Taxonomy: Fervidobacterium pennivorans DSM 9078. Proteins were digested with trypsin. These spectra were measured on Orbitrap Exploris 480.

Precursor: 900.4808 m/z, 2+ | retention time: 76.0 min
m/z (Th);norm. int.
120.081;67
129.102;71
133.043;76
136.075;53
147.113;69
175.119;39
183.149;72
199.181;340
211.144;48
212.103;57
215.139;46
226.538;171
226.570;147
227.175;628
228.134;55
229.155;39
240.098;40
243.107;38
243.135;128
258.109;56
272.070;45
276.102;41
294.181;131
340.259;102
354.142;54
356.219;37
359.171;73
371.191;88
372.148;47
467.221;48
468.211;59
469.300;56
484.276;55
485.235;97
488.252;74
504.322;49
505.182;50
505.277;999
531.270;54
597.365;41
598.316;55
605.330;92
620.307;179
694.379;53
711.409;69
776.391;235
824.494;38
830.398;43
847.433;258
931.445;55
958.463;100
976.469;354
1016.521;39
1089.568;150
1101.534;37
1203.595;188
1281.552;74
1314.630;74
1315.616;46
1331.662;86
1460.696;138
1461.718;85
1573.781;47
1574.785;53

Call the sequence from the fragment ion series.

With m/z 900.4808 and charge 2+, the precursor has a neutral mass of 1798.947 Da.

y series from the C-terminal end, starting value H2O + H+ (19.018):
y1 147.113: +128.095 = K
y2 294.181: +147.068 = F
y4 505.277: +211.096 = possibly N + P
y5 620.307: +115.030 = D
y ion 776.391: +156.084 = possibly R, or G + V
y ion 847.433: +71.042 = A
y ion 976.469: +129.036 = E
y ion 1089.568: +113.099 = L/I
y ion 1203.595: +114.027 = N
y ion 1331.662: +128.067 = Q
y ion 1460.696: +129.034 = E
y ion 1573.781: +113.085 = L/I
The last y ion falls 226.17 short of MH+, which corresponds to possibly L/I + L/I

b ions in order from the N-terminus, measured from a proton (1.007):
b2 227.175: +226.168 = possibly L/I + L/I
b3 340.259: +113.084 = L/I
b4 469.300: +129.041 = E
b5 597.365: +128.065 = Q
b6 711.409: +114.044 = N
b7 824.494: +113.085 = L/I

What the steps support is [226.168]LEQNLEA[156.084]D[211.096]FK; they leave the rest open. L stands for leucine or isoleucine, which have the same mass.

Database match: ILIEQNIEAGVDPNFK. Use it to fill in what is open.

- IL: calculated 226.168, observed 226.168
- GV: calculated 156.090, observed 156.084
- PN: calculated 211.096, observed 211.096
Total: 1798.947 Da calculated, 1798.947 Da from the precursor.

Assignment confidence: 0.99
Assignments:
y4 505.277
b2 227.175
y9 976.469
a2 199.181
y8 847.433
y7 776.391
y11 1203.595
y5 620.307
y10 1089.568
y13 1460.696
y2 294.181
int IE 243.135
b3 340.259
y9-H2O 958.463
int IEQN 485.235
int IEQ 371.191
y12 1331.662
y4-NH3 488.252
y12-NH3 1314.630
int PNF 359.171
y1-H2O 129.102
y1 147.113
b6 711.409
imm(F) 120.081
int PN 212.103
b4 469.300
int EQ 258.109
int LIEQ 484.276
int NI 228.134
int EQN-H2O 354.142
y14 isotope 1574.785
b6-NH3 694.379
y14 1573.781
int EQN 372.148
int IE-CO 215.139
y8-NH3 830.398
b5 597.365
int EQ-H2O 240.098
int QN 243.107
b7 824.494
int LIE 356.219